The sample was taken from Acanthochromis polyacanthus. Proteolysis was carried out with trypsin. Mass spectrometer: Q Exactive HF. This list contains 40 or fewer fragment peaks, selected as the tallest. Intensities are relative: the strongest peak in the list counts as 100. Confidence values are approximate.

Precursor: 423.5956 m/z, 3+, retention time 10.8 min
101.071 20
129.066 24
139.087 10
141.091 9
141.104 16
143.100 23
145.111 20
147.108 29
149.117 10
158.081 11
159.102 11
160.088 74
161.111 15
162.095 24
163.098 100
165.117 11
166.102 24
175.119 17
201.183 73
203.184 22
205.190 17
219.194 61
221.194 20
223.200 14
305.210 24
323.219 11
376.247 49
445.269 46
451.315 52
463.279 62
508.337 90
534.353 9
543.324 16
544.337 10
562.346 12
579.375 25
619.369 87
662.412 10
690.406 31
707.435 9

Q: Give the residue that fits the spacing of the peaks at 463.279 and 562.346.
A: The difference is 99.067, which corresponds to valine (V), residue mass 99.068.

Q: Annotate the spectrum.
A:
451.32 → y1 +K[iTRAQ8plex]
508.34 → y2 +G
579.38 → y3 +A
707.44 → y5 +GA
376.25 → b1 +[iTRAQ8plex]-A
463.28 → b2 +S
562.35 → b3 +V
619.37 → b4 +G
690.41 → b5 +A
445.27 → b2-H2O
544.34 → b3-H2O
534.35 → a3
662.41 → a5
101.07 → int. GA-CO
129.07 → int. GA
305.21 → intact tag

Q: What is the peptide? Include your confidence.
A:
  [iTRAQ8plex]-ASVGAAGK[iTRAQ8plex] (99%)

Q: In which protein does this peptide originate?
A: 40S ribosomal protein S24 (A0A3Q1FD91), residues 123 to 130 (other genes whose proteins hold it: 2).

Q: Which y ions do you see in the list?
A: y1, y2, y3 and y5.

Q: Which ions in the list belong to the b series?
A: b1, b2, b3, b4 and b5.

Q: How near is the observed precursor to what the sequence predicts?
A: The theoretical value, m/z 423.5976, yields a relative error of -4.7 ppm.